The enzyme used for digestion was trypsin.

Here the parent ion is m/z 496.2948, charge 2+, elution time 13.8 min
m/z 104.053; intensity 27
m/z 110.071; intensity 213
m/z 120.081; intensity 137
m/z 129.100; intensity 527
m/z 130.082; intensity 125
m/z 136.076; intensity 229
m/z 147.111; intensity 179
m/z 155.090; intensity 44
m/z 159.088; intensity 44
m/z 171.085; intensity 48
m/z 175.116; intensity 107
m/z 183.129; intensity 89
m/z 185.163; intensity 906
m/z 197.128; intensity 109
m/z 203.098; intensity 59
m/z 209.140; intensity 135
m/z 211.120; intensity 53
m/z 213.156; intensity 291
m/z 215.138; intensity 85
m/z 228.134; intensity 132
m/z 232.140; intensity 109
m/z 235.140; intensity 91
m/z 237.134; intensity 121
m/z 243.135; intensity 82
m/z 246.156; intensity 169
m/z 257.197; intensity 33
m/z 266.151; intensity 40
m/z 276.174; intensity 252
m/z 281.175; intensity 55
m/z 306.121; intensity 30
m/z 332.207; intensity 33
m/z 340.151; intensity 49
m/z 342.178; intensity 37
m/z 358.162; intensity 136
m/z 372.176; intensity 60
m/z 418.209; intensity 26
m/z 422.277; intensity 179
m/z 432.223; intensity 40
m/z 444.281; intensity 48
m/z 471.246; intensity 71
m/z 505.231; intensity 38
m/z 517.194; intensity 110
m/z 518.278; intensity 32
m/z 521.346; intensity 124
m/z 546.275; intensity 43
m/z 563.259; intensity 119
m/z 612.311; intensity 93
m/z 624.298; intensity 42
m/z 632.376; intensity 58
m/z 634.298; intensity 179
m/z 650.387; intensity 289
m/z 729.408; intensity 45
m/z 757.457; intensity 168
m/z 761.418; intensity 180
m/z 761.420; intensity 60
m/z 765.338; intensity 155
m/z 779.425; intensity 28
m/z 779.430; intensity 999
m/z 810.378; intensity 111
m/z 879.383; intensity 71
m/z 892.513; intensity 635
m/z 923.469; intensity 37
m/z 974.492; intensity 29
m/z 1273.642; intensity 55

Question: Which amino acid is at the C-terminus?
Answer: The residue is lysine (K).

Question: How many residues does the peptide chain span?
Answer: Number of residues: 8.

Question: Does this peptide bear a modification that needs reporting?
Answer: No modifications to list.

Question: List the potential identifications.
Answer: VLEEVFKK (confidence 0.99)

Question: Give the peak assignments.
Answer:
  147.111 y1
  422.277 y3
  521.346 y4
  650.387 y5
  779.430 y6
  892.513 y7
  213.156 b2
  471.246 b4
  257.197 y2-H2O
  632.376 y5-H2O
  761.420 y6-H2O
  185.163 a2
  215.138 internal LE-CO
  243.135 internal LE
  340.151 internal EEV-H2O
  358.162 internal EEV
  372.176 internal LEE
  505.231 internal EEVF
  120.081 F immonium

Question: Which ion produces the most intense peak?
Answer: Peak at m/z 779.430, assigned y6: the last 6 residues (EEVFKK), charge 1+.

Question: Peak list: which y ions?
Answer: y1, y3, y4, y5, y6 and y7.